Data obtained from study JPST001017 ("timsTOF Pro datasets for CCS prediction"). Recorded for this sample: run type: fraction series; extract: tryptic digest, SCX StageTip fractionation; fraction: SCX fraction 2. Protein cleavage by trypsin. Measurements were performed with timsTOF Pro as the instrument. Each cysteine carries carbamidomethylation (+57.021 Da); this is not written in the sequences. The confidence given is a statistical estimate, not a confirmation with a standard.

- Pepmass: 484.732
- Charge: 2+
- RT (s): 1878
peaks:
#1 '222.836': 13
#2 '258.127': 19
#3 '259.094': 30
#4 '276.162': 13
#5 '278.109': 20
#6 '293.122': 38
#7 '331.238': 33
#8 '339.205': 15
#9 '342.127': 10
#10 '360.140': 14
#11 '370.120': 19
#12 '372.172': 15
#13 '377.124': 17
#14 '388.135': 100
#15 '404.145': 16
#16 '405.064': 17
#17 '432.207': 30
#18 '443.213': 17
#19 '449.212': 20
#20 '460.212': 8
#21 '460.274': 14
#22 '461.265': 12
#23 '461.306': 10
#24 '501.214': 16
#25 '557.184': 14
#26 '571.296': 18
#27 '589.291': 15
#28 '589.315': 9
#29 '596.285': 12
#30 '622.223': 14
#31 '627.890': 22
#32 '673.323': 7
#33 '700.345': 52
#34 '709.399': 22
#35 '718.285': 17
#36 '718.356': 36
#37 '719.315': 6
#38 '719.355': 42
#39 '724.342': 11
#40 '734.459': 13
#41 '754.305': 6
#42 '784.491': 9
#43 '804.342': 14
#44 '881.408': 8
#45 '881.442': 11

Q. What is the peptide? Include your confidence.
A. SYEEELAK (confidence 99%)

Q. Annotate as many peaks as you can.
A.
mz,ion
460.274,y4
589.315,y5
718.356,y6
700.345,y6-18
432.207,y7-18^2+
804.342,b7-18
370.120,int(EEE-18)
372.172,int(EEL)
388.135,int(EEE)
443.213,int(EELA)
501.214,int(EEEL)